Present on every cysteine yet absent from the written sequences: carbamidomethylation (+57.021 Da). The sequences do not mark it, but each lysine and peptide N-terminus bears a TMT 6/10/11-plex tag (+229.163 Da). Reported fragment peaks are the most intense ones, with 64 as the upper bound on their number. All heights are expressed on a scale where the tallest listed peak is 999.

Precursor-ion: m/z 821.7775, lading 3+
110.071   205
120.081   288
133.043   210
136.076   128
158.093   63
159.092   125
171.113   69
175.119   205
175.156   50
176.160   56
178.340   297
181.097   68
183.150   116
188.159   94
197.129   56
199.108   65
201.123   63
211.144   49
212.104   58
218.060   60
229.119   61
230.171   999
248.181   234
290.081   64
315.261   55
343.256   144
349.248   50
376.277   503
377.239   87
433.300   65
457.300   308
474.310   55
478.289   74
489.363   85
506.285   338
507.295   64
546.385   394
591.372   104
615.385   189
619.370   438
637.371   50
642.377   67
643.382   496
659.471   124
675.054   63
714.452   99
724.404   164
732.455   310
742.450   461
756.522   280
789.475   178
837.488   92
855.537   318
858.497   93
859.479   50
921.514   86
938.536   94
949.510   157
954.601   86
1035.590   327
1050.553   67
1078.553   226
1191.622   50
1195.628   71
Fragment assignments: y1 +K at 376.277, y2 +L at 489.363, y3 +G at 546.385, y4 +L at 659.471, y5 +P at 756.522, b1 +F at 377.239, b2 +E at 506.285, b3 +L at 619.370, b4 +L at 732.455, b5 +G at 789.475, b6 +C at 949.510, b7 +E at 1078.553, b8 +L at 1191.622, b4-H2O at 714.452, a1 at 349.248, a2 at 478.289, a3 at 591.372, a6 at 921.514, a7 at 1050.553, imm(F) at 120.081, imm(C(cam)) at 133.043, tag ion at 230.171
Proposed peptide: FELLGCELNGCANPLGLK
Probability: 99%
Mods: only the fixed ones
Molecular formula: C103[13C]8H181N25[15N]2O31S2
Theoretical neutral mass: 2462.3067 Da
Precursor error: +1.6 ppm
Share of listed intensity explained: 48%
Cleavages seen: 13 of 17
From protein: Lactadherin (MFGE8, Q08431)
Protein positions: 220-237
Species: Homo sapiens
Observed mass: 2462.311 Da
Order not fixed by the main ion series: N9-N13

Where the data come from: Species: Homo sapiens. The study screens proteins in lower extremity arteries from patients with type 2 diabetes and from non-diabetic controls to find therapeutic targets for diabetic vascular complications. Three diabetic and three control artery samples, obtained at amputation, were labelled with a 6-plex TMT and measured together in repeated injections. The peptides come from proteins digested with trypsin. Acquired on TripleTOF 5600 with HCD.